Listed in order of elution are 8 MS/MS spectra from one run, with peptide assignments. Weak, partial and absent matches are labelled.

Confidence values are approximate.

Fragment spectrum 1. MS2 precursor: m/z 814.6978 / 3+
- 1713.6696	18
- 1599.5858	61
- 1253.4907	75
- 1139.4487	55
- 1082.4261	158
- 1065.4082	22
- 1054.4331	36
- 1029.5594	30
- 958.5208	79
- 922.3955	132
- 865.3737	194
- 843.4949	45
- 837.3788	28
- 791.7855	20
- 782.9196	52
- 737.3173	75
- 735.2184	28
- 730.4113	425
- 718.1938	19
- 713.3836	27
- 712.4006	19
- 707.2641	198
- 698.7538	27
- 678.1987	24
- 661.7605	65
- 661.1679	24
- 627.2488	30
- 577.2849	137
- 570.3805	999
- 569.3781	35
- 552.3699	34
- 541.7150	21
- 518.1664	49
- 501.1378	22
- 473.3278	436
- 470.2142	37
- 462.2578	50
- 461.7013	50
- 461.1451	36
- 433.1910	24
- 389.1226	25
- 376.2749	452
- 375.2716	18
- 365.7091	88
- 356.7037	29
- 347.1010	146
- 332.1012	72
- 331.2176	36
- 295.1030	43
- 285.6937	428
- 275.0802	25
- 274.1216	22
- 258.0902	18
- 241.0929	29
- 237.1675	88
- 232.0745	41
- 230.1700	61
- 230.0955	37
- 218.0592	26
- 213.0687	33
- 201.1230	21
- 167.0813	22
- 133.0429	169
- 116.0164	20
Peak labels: 133.0429 imm(C(cam)) | 218.0592 internal GC[Carbamidomethyl] | 230.0955 internal C[Carbamidomethyl]P-CO | 230.1700 tag ion | 232.0745 internal C[Carbamidomethyl]A | 237.1675 y2^2 | 258.0902 internal C[Carbamidomethyl]P | 274.1216 internal IC[Carbamidomethyl] | 275.0802 internal NC[Carbamidomethyl] | 285.6937 y3^2 | 331.2176 b1 | 332.1012 internal C[Carbamidomethyl]GN | 347.1010 internal C[Carbamidomethyl]AD | 365.7091 y4^2 | 376.2749 y1 | 389.1226 internal GC[Carbamidomethyl]GN | 461.1451 internal DC[Carbamidomethyl]QG | 462.2578 b2 | 473.3278 y2 | 552.3699 y3-H2O | 570.3805 y3 | 577.2849 b3 | 712.4006 y4-H2O | 713.3836 y4-NH3 | 730.4113 y4 | 737.3173 b4 | 837.3788 a5 | 843.4949 y5 | 865.3737 b5 | 922.3955 b6 | 958.5208 y6 | 1029.5594 y7 | 1054.4331 a7 | 1065.4082 b7-NH3 | 1082.4261 b7 | 1139.4487 b8 | 1253.4907 b9 | 1599.5858 b12
First choice: [TMT6plex]-TMDC[Carbamidomethyl]QGC[Carbamidomethyl]GNC[Carbamidomethyl]ADIC[Carbamidomethyl]PPK[TMT6plex]
Confidence: 0.99

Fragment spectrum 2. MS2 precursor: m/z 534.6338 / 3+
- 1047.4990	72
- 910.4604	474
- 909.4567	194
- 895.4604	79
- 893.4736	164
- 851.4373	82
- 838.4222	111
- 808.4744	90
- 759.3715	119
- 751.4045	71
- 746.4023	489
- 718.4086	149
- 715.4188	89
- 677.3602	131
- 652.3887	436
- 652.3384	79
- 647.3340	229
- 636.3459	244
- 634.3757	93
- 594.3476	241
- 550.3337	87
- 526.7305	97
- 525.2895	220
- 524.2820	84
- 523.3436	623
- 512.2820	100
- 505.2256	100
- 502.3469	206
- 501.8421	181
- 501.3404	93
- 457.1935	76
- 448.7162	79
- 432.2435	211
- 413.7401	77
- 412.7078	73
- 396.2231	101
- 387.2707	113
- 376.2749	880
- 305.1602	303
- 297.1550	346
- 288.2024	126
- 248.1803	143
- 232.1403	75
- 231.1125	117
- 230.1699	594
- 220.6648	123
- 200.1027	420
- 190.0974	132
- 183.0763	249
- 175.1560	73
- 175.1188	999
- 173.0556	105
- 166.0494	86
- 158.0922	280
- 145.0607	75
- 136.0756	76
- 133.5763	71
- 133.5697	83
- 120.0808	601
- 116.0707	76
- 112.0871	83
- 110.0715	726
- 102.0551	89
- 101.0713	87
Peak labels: 101.0713 imm(Q) | 102.0551 imm(E) | 120.0808 imm(F) | 183.0763 b2-NH3 | 200.1027 b2 | 230.1699 tag ion | 297.1550 b3 | 376.2749 y1 | 396.2231 internal PAQV | 523.3436 y2 | 524.2820 internal PAQVGA | 634.3757 y3-H2O | 652.3384 b7 | 652.3887 y3 | 808.4744 y5 | 851.4373 b10
First choice: AQPAQVGAAGVEFK[TMT6plex]
Confidence: 0.99

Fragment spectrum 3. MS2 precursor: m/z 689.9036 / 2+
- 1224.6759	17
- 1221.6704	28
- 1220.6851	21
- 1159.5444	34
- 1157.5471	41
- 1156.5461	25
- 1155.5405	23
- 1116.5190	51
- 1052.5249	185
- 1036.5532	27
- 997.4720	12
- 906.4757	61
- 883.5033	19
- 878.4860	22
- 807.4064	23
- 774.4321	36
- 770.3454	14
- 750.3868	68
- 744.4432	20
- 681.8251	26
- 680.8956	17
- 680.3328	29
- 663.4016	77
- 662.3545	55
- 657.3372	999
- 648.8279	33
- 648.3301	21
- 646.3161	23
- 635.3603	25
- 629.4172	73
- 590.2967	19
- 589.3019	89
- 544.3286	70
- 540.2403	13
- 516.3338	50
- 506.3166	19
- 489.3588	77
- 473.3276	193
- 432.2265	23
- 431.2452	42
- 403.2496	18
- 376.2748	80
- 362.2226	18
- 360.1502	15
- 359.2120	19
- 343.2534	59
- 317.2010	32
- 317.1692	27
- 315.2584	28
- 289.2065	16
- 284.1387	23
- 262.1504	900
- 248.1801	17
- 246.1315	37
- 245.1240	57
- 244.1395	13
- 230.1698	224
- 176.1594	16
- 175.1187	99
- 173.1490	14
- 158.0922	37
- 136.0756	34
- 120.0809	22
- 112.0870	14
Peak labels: 136.0756 imm(Y) | 230.1698 tag ion | 315.2584 a1 | 343.2534 b1 | 376.2748 y1 | 473.3276 y2 | 506.3166 b2 | 629.4172 y4 | 635.3603 b3 | 680.8956 parent-H2O^2 | 744.4432 y5 | 750.3868 b4 | 807.4064 b5 | 878.4860 a6 | 906.4757 b6 | 1036.5532 y7
First choice: [TMT6plex]-LYEDGVPK[TMT6plex]
Confidence: 0.99

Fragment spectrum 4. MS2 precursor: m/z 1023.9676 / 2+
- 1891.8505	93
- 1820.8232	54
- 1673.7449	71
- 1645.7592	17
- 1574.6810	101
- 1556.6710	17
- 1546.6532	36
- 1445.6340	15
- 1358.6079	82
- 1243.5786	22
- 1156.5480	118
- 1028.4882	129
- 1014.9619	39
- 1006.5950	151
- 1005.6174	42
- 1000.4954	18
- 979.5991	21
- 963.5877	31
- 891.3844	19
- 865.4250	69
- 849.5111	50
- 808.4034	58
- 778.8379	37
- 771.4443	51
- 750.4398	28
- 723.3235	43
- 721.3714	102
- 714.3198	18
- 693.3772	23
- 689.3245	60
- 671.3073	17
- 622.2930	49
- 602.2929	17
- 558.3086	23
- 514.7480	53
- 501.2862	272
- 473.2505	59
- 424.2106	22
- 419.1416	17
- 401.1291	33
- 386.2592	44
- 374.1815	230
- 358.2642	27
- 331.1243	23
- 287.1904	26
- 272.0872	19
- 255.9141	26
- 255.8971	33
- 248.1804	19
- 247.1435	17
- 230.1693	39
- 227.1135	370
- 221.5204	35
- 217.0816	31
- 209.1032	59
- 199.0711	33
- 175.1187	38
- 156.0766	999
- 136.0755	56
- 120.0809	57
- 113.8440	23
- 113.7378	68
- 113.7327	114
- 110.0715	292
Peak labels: 110.0715 imm(H) | 120.0809 imm(F) | 136.0755 imm(Y) | 156.0766 y1 | 199.0711 internal SE-H2O | 209.1032 y2-H2O | 217.0816 internal SE | 227.1135 y2 | 230.1693 tag ion | 247.1435 internal VF | 287.1904 b1 | 331.1243 internal QSD | 358.2642 a2 | 374.1815 y3 | 386.2592 b2 | 419.1416 internal SDSE | 473.2505 y4 | 501.2862 b3 | 558.3086 b4 | 602.2929 y5 | 689.3245 y6 | 693.3772 a5 | 721.3714 b5 | 808.4034 b6 | 865.4250 b7 | 891.3844 y8 | 1000.4954 a8 | 1014.9619 parent-H2O^2 | 1028.4882 b8 | 1156.5480 b9 | 1243.5786 b10 | 1358.6079 b11 | 1445.6340 b12 | 1546.6532 y14 | 1556.6710 b13-H2O | 1574.6810 b13 | 1645.7592 a14 | 1673.7449 b14 | 1820.8232 b15 | 1891.8505 b16
First choice: [TMT6plex]-GVDGYSGYQSDSEVFAH
Confidence: 0.99

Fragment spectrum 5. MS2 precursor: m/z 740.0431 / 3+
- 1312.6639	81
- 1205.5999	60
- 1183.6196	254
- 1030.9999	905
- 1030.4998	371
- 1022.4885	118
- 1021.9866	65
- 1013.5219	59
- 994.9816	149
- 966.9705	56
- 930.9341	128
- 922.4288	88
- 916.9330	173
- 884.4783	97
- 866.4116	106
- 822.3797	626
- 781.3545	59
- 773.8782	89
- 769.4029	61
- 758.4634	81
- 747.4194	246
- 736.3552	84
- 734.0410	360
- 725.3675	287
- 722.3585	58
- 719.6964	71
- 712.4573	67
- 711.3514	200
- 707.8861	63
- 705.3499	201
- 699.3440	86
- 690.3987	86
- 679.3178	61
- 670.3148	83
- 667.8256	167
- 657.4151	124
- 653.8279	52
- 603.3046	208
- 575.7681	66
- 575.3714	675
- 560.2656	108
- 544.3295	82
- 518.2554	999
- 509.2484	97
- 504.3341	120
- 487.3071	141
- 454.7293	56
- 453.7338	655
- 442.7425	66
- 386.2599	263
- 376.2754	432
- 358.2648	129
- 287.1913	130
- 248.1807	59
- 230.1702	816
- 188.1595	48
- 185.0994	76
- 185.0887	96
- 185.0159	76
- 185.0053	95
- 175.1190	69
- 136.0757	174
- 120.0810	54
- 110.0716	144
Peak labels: 110.0716 imm(H) | 120.0810 imm(F) | 136.0757 imm(Y) | 230.1702 tag ion | 287.1913 b1 | 358.2648 a2 | 376.2754 y1 | 386.2599 b2 | 442.7425 y6^2 | 487.3071 b3 | 504.3341 y2 | 544.3295 b4 | 575.3714 y3 | 575.7681 y8^2 | 657.4151 b5 | 690.3987 y4 | 734.0410 parent-H2O^3 | 736.3552 b11^2 | 747.4194 y5 | 758.4634 b6 | 781.3545 y11^2 | 822.3797 b13^2 | 866.4116 y13^2 | 884.4783 y6 | 916.9330 y14^2 | 1013.5219 y7 | 1205.5999 b9
First choice: [TMT6plex]-GVTGLTYFDEHGDAQK[TMT6plex] with a sodium ion in place of a proton (+21.982 Da) (unlocalised)
Confidence: 0.90

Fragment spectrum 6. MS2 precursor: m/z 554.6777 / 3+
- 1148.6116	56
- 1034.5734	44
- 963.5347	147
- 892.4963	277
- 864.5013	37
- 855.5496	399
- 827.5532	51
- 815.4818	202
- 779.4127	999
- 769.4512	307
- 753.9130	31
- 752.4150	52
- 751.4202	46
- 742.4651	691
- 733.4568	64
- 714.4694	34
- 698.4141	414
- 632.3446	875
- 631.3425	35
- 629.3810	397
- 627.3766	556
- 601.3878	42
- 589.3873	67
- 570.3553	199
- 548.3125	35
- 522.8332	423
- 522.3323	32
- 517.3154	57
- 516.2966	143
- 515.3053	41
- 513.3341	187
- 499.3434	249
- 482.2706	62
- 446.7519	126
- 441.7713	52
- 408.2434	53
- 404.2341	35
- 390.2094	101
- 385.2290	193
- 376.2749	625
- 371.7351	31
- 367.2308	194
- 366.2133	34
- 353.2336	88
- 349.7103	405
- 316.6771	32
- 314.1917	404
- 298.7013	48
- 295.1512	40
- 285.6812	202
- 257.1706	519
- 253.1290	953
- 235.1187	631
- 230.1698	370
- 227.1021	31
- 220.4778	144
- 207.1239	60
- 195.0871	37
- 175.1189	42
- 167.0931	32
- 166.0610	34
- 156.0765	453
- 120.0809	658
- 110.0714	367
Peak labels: 110.0714 imm(H) | 230.1698 tag ion | 367.2308 b5^2 | 376.2749 y1 | 408.2434 y5^2 | 499.3434 b3 | 589.3873 y3 | 733.4568 b5 | 815.4818 y5
First choice: [TMT6plex]-VAVPHLPENVK[TMT6plex] via the M+1 peak
Confidence: 0.40
Close rivals: something unlisted, probability 0.60

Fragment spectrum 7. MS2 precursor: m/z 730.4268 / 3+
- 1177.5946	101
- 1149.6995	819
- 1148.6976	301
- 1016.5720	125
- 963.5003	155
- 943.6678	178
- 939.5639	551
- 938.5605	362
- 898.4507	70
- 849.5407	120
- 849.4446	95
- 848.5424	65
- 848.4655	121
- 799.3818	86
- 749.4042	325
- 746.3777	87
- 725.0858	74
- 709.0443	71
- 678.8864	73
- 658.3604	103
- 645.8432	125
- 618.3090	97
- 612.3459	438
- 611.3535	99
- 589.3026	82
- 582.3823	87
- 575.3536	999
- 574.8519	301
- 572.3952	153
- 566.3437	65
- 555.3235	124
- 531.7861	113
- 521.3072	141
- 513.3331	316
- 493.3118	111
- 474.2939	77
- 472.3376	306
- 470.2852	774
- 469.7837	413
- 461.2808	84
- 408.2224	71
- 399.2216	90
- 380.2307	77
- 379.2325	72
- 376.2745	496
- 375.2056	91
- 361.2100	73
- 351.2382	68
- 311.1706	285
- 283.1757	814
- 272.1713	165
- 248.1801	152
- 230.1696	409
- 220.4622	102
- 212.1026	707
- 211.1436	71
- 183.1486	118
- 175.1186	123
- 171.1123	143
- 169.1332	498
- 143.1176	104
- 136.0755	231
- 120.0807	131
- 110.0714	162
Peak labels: 136.0755 imm(Y) | 230.1696 tag ion | 376.2745 y1 | 472.3376 y4^2 | 582.3823 y6^2 | 618.3090 b4-H2O | 799.3818 b5 | 898.4507 b6 | 943.6678 y4
First choice: [TMT6plex]-SMSTYVQGYPLK[TMT6plex]K[TMT6plex]
Confidence: 0.70
Close rivals: something unlisted, probability 0.30

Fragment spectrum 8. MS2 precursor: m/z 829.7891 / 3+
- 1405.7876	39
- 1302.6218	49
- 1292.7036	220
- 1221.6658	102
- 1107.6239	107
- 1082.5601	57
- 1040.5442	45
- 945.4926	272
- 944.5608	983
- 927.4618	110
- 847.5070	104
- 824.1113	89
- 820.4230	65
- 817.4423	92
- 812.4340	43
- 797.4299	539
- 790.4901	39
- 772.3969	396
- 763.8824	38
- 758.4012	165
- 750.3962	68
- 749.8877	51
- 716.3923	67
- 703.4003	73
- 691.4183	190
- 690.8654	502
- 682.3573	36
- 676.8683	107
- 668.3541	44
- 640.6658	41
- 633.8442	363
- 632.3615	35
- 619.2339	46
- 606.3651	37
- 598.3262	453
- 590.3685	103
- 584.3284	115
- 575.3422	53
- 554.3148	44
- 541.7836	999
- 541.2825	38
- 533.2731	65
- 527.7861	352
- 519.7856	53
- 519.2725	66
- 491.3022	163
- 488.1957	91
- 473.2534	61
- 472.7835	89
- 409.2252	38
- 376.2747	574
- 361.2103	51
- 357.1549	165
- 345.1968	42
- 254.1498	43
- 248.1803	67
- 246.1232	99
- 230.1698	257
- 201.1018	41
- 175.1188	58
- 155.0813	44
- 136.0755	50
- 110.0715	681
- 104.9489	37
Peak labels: 110.0715 imm(H) | 136.0755 imm(Y) | 155.0813 internal PG | 230.1698 tag ion | 254.1498 internal PGV | 361.2103 b1 | 376.2747 y1 | 472.7835 y7^2 | 491.3022 y2 | 533.2731 b8-NH3^2 | 541.7836 b8^2 | 554.3148 y8^2 | 575.3422 b3 | 590.3685 y3 | 598.3262 b9^2 | 632.3615 b4 | 633.8442 b10^2 | 682.3573 b11-NH3^2 | 690.8654 b11^2 | 691.4183 y4 | 703.4003 b5 | 763.8824 b12-NH3^2 | 772.3969 b12^2 | 790.4901 y5 | 817.4423 b6 | 824.1113 parent-NH3^3 | 847.5070 y6 | 944.5608 y7 | 945.4926 b7 | 1082.5601 b8 | 1107.6239 y8 | 1221.6658 y9 | 1292.7036 y10 | 1405.7876 y11
First choice: [TMT6plex]-MLTGANQHIANYPGVTVDK[TMT6plex]
Confidence: 0.99

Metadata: Sample: Oceanidesulfovibrio marinus. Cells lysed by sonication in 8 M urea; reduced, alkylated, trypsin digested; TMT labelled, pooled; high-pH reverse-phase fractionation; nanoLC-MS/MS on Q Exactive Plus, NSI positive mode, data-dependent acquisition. Recorded for this sample: run type: fraction series; strain: CS1; material: cells. Cleavage enzyme: trypsin. Acquired on Q Exactive Plus with HCD.